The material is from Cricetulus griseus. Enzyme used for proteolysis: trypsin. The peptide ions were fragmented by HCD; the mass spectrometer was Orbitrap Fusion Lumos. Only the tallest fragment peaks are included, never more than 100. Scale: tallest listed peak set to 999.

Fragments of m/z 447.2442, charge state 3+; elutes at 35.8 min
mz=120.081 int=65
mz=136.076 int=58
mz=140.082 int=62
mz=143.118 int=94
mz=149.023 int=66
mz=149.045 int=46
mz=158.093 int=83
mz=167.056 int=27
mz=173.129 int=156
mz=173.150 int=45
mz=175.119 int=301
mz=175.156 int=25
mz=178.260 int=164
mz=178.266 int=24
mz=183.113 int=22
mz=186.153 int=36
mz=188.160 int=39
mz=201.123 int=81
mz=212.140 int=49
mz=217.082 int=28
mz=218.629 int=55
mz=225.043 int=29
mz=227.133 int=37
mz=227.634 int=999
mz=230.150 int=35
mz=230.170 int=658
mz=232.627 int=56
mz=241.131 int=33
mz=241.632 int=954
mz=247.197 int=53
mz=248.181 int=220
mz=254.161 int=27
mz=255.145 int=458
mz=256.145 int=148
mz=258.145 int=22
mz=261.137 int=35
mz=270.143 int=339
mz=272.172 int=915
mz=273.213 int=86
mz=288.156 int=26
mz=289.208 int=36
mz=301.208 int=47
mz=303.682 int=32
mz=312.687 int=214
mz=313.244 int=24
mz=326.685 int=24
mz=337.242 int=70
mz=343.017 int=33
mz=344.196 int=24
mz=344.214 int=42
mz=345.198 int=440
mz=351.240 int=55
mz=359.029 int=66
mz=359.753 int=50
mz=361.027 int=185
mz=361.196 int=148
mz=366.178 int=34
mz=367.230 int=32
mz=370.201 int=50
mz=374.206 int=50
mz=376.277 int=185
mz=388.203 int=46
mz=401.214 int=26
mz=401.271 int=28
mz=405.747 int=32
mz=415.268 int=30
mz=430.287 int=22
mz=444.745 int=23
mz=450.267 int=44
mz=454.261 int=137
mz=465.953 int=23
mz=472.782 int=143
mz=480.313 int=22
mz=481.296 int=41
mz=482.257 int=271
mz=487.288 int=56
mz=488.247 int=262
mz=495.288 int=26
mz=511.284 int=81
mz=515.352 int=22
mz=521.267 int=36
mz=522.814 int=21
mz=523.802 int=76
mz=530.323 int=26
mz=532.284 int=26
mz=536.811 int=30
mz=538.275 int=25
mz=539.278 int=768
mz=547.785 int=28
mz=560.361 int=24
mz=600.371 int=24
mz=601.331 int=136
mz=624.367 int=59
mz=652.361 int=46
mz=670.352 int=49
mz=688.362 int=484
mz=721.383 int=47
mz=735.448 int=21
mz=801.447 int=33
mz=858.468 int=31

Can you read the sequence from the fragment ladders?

The neutral mass calculated from the precursor m/z 447.2442 and charge 3+ is 1338.711 Da.

Take water plus a proton (19.018) as the start and read the y series from the C-terminus:
y1 175.119: +156.101 = R
y2 272.172: +97.053 = P
y3 401.214: +129.042 = E
y4 488.247: +87.033 = S
y5 601.331: +113.084 = L/I
y6 688.362: +87.031 = S
y7 801.447: +113.085 = L/I
y8 858.468: +57.021 = G
From the last y ion to the whole peptide (MH+): 481.25 = a gap consistent with D + H, after taking off the terminal +229.16

From a start of one proton (1.007), the b ions read from the N-terminal end:
b1 345.198: +344.191 = D with the terminal +229.16
b2 482.257: +137.059 = H
b3 539.278: +57.021 = G
b4 652.361: +113.083 = L/I

The peptide (tmt)-DHGISLSEPR is the match, with a theoretical mass of 1338.709 Da. The masses do not tell L from I, so that choice is not read from the ladders.

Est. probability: 0.99
Labelled peaks: y1 (175.12), y2 (272.17), y3 (401.21), y4 (488.25), y5 (601.33), y6 (688.36), y7 (801.45), y8 (858.47), b1 (345.20), b2 (482.26), b2++ (241.63), b3 (539.28), b3++ (270.14), b4 (652.36), b4++ (326.69), b5++ (370.20), y1-NH3 (158.09), y2-H2O (254.16), y2-NH3 (255.15), y6-H2O (670.35), b2-H2O++ (232.63), b3-H2O (521.27), b3-H2O++ (261.14), b5-H2O (721.38), b5-H2O++ (361.20), a2 (454.26), a3 (511.28), a4 (624.37), int. IS-CO (173.13), int. IS-H2O (183.11), int. IS (201.12), int. SE (217.08), int. GIS (258.15), int. SLS (288.16), cleaved tag (230.17)